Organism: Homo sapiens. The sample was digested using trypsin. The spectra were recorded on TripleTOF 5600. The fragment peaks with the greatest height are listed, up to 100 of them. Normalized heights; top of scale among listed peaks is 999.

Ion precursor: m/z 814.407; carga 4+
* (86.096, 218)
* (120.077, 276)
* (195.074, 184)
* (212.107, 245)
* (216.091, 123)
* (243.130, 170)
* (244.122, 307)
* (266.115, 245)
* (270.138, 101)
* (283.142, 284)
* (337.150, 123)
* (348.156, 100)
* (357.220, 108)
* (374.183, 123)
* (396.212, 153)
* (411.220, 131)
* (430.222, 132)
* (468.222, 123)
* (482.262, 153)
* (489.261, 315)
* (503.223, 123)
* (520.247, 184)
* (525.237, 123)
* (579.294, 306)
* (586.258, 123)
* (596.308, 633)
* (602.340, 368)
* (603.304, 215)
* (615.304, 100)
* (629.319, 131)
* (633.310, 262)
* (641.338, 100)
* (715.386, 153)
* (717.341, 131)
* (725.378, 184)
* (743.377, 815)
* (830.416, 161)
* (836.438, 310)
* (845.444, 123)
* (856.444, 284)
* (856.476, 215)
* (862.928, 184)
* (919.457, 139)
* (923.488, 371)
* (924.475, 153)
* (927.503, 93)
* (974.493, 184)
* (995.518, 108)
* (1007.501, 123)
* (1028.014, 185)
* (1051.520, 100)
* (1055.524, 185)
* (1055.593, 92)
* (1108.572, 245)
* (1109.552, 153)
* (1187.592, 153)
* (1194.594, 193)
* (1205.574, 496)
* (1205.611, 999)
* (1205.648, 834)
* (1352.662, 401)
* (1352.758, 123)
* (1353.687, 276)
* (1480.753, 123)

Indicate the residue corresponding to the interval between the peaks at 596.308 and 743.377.
A difference of 147.069 is observed; it matches phenylalanine (F), residue mass 147.068.

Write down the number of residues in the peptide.
The peptide is 28 residues long.

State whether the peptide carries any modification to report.
No, none to report.

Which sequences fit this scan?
{"NPALEAFLAQFSQLEDKFPGQSSFLWQR": "near certain"}

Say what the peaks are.
Imm-L/I 86.096
b2-17 195.074
b2 212.107
b3-17 266.115
b3 283.142
int EAF 348.156
int PALEA 482.262
y3 489.261
b6 596.308
y4 602.340
y10(2+) 603.304
a7 715.386
b7-18 725.378
b7 743.377
y6 836.438
b8 856.444
y14(2+) 862.928
y15(2+) 919.457
y7 923.488
b9 927.503
y16-18(2+) 974.493
y8 1051.520
y9 1108.572
y10-18 1187.592
y10 1205.611
y11 1352.662
y12 1480.753

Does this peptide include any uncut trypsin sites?
1 left uncut: after K17.

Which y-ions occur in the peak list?
y3, y4, y6, y7, y8, y9, y10, y11, y12, y14 and y15.

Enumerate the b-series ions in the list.
b2, b3, b6, b7, b8 and b9.